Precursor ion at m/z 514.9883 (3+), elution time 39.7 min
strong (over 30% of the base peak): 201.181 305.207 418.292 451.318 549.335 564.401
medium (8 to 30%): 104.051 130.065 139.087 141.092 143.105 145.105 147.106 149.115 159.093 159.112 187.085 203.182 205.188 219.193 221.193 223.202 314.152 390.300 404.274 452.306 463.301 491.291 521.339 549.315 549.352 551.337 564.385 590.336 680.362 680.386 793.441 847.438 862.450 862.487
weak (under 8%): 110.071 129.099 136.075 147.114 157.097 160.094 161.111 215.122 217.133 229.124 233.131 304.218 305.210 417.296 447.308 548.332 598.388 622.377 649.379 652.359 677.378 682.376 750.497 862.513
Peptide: (itraq8)-IMMLSVLK(itraq8)
Reliability: near certain, 99%
Alternative assignments: none
Modifications: an iTRAQ 8-plex tag on the N-terminus and an iTRAQ 8-plex tag on K8
Formula: C56[13C]14H127N15[15N]2O16S2
Calculated mass: 1541.9499 Da
Explained intensity: 35%
Backbone bonds with an ion: 6 of 7
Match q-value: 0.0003
Protein: UDP-glucose glycoprotein glucosyltransferase 1 (UGGT1, A0ABI7YAP5)
Organism: Felis catus
Neutral mass: 1541.943 Da
Stretches of unproven order: S5-V6
Peak assignments: 104.051 = imm M | 305.210 = cleaved tag | 390.300 = a1 | 418.292 = b1 | 451.318 = y1 | 521.339 = a2 | 549.335 = b2 | 564.401 = y2 | 680.386 = b3 | 750.497 = y4 | 862.487 = b5-H2O

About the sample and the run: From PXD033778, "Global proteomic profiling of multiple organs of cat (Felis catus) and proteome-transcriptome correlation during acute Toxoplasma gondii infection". Sample from Felis catus. Experimental condition: time: 7 days post-infection. Digestion: trypsin. The instrument in this experiment was TripleTOF 5600.